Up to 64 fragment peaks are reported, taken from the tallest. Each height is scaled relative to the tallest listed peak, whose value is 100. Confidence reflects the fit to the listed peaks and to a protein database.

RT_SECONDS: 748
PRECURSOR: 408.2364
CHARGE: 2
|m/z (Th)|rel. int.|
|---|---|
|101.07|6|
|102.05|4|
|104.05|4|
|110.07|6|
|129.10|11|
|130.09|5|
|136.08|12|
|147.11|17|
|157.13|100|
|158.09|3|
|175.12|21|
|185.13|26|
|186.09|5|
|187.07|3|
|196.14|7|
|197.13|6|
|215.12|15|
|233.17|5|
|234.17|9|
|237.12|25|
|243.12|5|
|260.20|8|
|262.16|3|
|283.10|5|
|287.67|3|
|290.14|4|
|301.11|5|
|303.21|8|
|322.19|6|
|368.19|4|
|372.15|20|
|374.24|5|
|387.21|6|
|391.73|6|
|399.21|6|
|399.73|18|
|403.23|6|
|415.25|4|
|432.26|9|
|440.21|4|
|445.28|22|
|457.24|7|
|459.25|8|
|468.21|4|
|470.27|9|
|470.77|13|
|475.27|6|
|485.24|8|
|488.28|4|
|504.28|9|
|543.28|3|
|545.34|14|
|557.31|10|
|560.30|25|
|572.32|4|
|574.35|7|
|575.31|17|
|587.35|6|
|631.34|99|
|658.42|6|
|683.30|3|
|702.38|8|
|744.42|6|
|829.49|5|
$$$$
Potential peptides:
#1 ALADANIK: 0.99
Modifications: none | Theoretical neutral mass: 814.4549 Da | Mass error: +4.1 ppm | Source protein: Aspartokinase (Amuc_1965, B2UNR2) | Location: 363-370 | Protein's organism: Akkermansia muciniphila | Observed mass: 814.458 Da
Identified fragments:
y1-H2O+	129.10
y1-NH3+	130.09
y1+	147.11
a2+	157.13
internal-AN-CO	158.09
b2+	185.13
internal-AN	186.09
internal-AD	187.07
y2+	260.20
internal-DAN	301.11
internal-ADAN	372.15
y3+	374.24
y4+	445.28
y5+	560.30
y6+	631.34
y7+	744.42

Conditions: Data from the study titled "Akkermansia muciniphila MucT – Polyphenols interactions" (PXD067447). Source species: Akkermansia muciniphila ATCC BAA-835. Conditions of this sample: strain: MucT (ATCC BAA-835); material: cells; medium: basal medium; treatment: vehicle control; time: 21 h. Proteolysis was carried out with trypsin. The instrument in this experiment was Orbitrap Exploris 480; ions were fragmented by HCD.